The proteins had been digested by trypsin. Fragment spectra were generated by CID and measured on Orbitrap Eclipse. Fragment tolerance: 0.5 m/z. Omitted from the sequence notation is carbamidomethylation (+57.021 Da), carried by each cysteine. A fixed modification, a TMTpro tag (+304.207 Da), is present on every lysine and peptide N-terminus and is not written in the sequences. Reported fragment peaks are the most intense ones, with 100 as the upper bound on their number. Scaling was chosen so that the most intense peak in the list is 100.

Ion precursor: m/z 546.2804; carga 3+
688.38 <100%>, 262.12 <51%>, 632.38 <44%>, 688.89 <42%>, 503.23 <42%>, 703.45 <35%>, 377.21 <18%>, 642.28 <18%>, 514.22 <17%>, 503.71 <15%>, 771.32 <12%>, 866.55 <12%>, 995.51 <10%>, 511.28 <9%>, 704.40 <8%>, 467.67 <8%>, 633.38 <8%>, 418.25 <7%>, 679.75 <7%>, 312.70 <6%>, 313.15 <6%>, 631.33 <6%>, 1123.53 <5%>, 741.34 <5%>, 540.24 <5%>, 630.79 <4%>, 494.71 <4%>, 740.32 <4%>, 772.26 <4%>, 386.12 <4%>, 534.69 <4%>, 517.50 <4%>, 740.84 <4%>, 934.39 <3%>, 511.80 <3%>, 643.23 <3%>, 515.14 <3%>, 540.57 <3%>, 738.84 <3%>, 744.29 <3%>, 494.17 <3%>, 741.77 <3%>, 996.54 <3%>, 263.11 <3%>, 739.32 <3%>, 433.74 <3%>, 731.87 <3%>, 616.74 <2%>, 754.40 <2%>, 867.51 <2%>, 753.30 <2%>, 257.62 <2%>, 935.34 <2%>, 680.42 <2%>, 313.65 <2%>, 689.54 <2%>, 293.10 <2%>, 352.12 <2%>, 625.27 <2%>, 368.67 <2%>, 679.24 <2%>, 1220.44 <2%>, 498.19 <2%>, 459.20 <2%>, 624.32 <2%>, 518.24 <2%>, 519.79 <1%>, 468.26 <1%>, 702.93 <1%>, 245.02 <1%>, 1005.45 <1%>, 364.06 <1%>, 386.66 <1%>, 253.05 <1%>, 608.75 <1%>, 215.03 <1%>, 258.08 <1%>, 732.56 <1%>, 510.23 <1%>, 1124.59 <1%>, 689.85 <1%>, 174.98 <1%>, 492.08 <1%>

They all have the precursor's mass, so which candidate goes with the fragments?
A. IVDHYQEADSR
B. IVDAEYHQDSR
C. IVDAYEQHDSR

C, IVDAYEQHDSR.

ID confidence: very high
Peak annotations: 257.62 -> y4++; 262.12 -> y2; 377.21 -> y3; 386.12 -> y6++; 418.25 -> b1; 433.74 -> b5++; 467.67 -> y7++; 494.17 -> y8-H2O++; 503.23 -> y8++; 514.22 -> y4; 515.14 -> y4 13C; 517.50 -> b2; 630.79 -> b8++; 632.38 -> b3; 633.38 -> b3 13C; 642.28 -> y5; 643.23 -> y5 13C; 688.38 -> b9++; 703.45 -> b4; 704.40 -> b4 13C; 731.87 -> b10++; 753.30 -> y6-H2O; 771.32 -> y6; 772.26 -> y6 13C; 866.55 -> b5; 867.51 -> b5 13C; 934.39 -> y7; 935.34 -> y7 13C; 995.51 -> b6; 996.54 -> b6 13C; 1005.45 -> y8; 1123.53 -> b7; 1124.59 -> b7 13C